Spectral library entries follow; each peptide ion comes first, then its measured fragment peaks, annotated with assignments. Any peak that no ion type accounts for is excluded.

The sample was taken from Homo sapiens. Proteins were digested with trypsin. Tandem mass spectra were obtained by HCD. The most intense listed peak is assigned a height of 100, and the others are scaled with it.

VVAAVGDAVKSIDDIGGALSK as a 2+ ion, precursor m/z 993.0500
pico m/z 129.1026, int. 14 "y1-H2O"
pico m/z 130.0860, int. 4 "y1-NH3"
pico m/z 147.1132, int. 8 "y1"
pico m/z 171.1136, int. 6 "internal VA"
pico m/z 171.1496, int. 17 "a2"
pico m/z 199.1451, int. 33 "b2"
pico m/z 234.1458, int. 39 "y2"
pico m/z 242.1504, int. 18 "internal VAA"
pico m/z 270.1823, int. 61 "b3"
pico m/z 299.1735, int. 4 "internal AAVG"
pico m/z 313.2244, int. 17 "a4"
pico m/z 341.2195, int. 100 "b4"
pico m/z 343.1612, int. 7 "internal AVGD"
pico m/z 347.2298, int. 25 "y3"
pico m/z 412.2939, int. 7 "a5"
pico m/z 418.2690, int. 6 "y4"
pico m/z 440.2879, int. 22 "b5"
pico m/z 475.2883, int. 8 "y5"
pico m/z 532.3109, int. 40 "y6"
pico m/z 612.3369, int. 18 "b7"
pico m/z 645.3956, int. 51 "y7"
pico m/z 665.3607, int. 6 "b8-H2O"
pico m/z 683.3760, int. 41 "b8"
pico m/z 760.4247, int. 32 "y8"
pico m/z 773.4164, int. 20 "y16^2"
pico m/z 782.4422, int. 17 "b9"
pico m/z 822.9410, int. 20 "y17^2"
pico m/z 858.4585, int. 23 "y18^2"
pico m/z 875.4443, int. 24 "y9"
pico m/z 893.9794, int. 41 "y19^2"
pico m/z 894.4827, int. 50 "y19^2 iso1"
pico m/z 984.0451, int. 15 "prec-H2O^2"
pico m/z 984.5396, int. 23 "prec-NH3^2"
pico m/z 997.5815, int. 6 "b11"
pico m/z 1075.5657, int. 68 "y11"
pico m/z 1203.6583, int. 63 "y12"
pico m/z 1225.6864, int. 18 "b13"
pico m/z 1302.7310, int. 19 "y13"
pico m/z 1340.7130, int. 20 "b14"
pico m/z 1373.7738, int. 27 "y14"
pico m/z 1453.7922, int. 7 "b15"
pico m/z 1545.8115, int. 49 "y16"
pico m/z 1546.8245, int. 56 "y16 iso1"
pico m/z 1644.8936, int. 17 "y17"
pico m/z 1751.9443, int. 5 "b19"
pico m/z 1752.9438, int. 7 "b19 iso1"
How sure: secure

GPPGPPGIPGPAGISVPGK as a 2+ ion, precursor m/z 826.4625
pico m/z 127.0869, int. 8 "a2"
pico m/z 129.1026, int. 9 "y1-H2O"
pico m/z 130.0863, int. 2 "y1-NH3"
pico m/z 147.1129, int. 7 "y1"
pico m/z 155.0816, int. 7 "b2"
pico m/z 186.1245, int. 1 "y2-H2O"
pico m/z 204.1349, int. 7 "y2"
pico m/z 234.1240, int. 2 "b3-H2O"
pico m/z 252.1340, int. 3 "b3"
pico m/z 283.1760, int. 8 "y3-H2O"
pico m/z 301.1875, int. 100 "y3"
pico m/z 309.1572, int. 6 "b4"
pico m/z 406.2085, int. 7 "b5"
pico m/z 487.2904, int. 5 "y5"
pico m/z 519.2969, int. 3 "internal PGPPGI"
pico m/z 560.2841, int. 3 "b7"
pico m/z 655.3553, int. 15 "b8-H2O"
pico m/z 672.3909, int. 8 "y15^2"
pico m/z 673.3680, int. 38 "b8"
pico m/z 979.5616, int. 37 "y11"
pico m/z 1052.5527, int. 3 "b13"
pico m/z 1165.6266, int. 6 "b14"
pico m/z 1333.7164, int. 3 "b16-H2O"
pico m/z 1343.7770, int. 2 "y15"
pico m/z 1351.7361, int. 37 "b16"
pico m/z 1497.8325, int. 8 "y17"
How sure: secure